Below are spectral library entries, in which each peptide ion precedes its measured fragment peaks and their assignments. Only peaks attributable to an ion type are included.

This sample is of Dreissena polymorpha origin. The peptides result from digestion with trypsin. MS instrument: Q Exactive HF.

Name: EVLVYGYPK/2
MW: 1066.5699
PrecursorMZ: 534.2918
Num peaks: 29
84.045 7 E-H2O immonium
84.081 26 K-NH3 immonium
86.097 94 L/I immonium
102.055 7 a1
129.102 48 y1-H2O
130.086 5 y1-NH3
136.076 29 Y immonium
147.112 12 y1
185.165 28 internal VL-CO
201.123 74 a2
211.107 10 b2-H2O
213.159 14 internal VL
221.091 2 internal YG
226.154 15 y2-H2O
229.118 29 b2
235.144 2 internal VY-CO
244.165 100 y2
263.138 3 internal VY
320.158 8 internal VYG
324.191 21 b3-H2O
342.202 6 b3
384.155 5 internal YGY
407.228 11 y3
423.260 4 b4-H2O
433.245 4 internal LVYG
464.249 22 y4
627.313 59 y5
726.380 23 y6
839.466 16 y7
Match confidence: secure, 99%

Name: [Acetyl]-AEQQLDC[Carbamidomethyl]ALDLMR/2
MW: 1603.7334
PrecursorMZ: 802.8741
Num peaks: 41
114.055 23 b1
158.092 2 y1-NH3
175.119 39 y1
201.123 2 internal LD-CO
214.154 2 internal QL-CO
229.118 4 internal LD
240.097 71 internal EQ-H2O
242.150 4 internal QL
243.097 40 b2
257.124 25 internal QQ
258.107 30 internal EQ
289.133 4 y2-NH3
306.158 23 y2
353.142 2 b3-H2O
357.176 6 internal QLD
368.156 16 internal EQQ-H2O
371.155 24 b3
386.167 11 internal EQQ
419.243 55 y3
460.185 6 internal LDC[Carbamidomethyl]A
481.202 2 b4-H2O
482.188 3 b4-NH3
499.212 20 b4
517.245 4 y4-NH3
534.269 39 y4
608.796 6 y10-H2O²⁺
612.299 12 b5
647.354 20 y5
672.826 9 y11-H2O²⁺
718.391 24 y6
861.395 8 y7-NH3
878.420 63 y7
975.435 2 y8-H2O
976.422 4 y8-NH3
993.447 100 y8
1088.526 2 y9-H2O
1106.532 75 y9
1216.577 6 y10-H2O
1217.569 18 y10-NH3
1234.586 30 y10
1345.625 6 y11-NH3
Match confidence: secure, 99%

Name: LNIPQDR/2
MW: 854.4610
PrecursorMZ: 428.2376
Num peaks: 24
70.066 25 P immonium
84.045 4 Q-NH3 immonium
86.097 93 L/I immonium
88.040 1 D immonium
101.071 2 Q immonium
112.087 1 R-NH3 immonium
158.093 4 y1-NH3
175.119 31 y1
200.139 14 a2
211.107 19 b2-NH3
226.119 7 internal PQ
228.134 82 b2
249.621 1 y4-NH3²⁺
258.132 9 y4²⁺
290.145 2 y2
341.146 5 internal PQD
341.220 2 b3
401.179 2 y3-NH3
418.205 5 y3
497.244 1 y4-H2O
498.232 10 y4-NH3
515.257 100 y4
628.342 17 y5
742.383 5 y6
Match confidence: secure, 99%

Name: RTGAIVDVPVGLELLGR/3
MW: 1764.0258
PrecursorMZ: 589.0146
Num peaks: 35
143.117 3 internal GL-CO
158.092 2 b3²⁺
159.077 14 internal TG
169.133 24 internal VP-CO
171.113 3 internal GL
175.119 17 y1
187.107 3 internal VD-CO
197.128 9 internal VP
215.101 5 internal VD
232.140 6 y2
243.135 2 internal LE
254.150 9 internal PVG
300.154 3 internal GLE
328.195 2 y3-NH3
345.224 5 y3
386.211 5 b4
413.240 2 internal GLEL
458.308 11 y4
471.302 4 a5
477.295 6 y9²⁺
496.276 2 internal PVGLE
499.298 17 b5
570.371 2 a6
587.351 12 y5
598.369 5 b6
696.368 3 b7-NH3
700.438 4 y6
713.393 100 b7
757.456 46 y7
784.469 2 a8
812.462 27 b8
856.525 19 y8
936.556 2 y9-NH3
953.577 45 y9
1065.600 5 b11
Match confidence: secure, 99%

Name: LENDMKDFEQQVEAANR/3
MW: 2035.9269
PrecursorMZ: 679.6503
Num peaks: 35
175.119 29 y1
215.139 75 a2
228.134 5 internal QV
230.077 17 internal ND
235.108 4 internal DF-CO
243.134 45 b2
260.142 5 internal MK
263.102 4 internal DF
272.136 15 y2-NH3
289.161 8 y2
341.108 9 internal END-H2O
343.170 4 y3-NH3
359.117 4 internal END
360.197 21 y3
361.116 12 internal NDM
431.236 61 y4
449.231 4 y8-H2O²⁺
472.200 10 b4
542.268 14 y5-H2O
543.252 8 y5-NH3
560.279 100 y5
659.347 74 y6
769.392 4 y7-H2O
770.381 19 y7-NH3
787.404 34 y7
846.357 7 b7
898.443 14 y8-NH3
915.462 17 y8
1027.476 7 y9-NH3
1044.501 12 y9
1122.473 11 b9
1191.571 14 y10
1250.518 8 b10
1289.572 12 y11-NH3
1306.595 20 y11
Match confidence: secure, 99%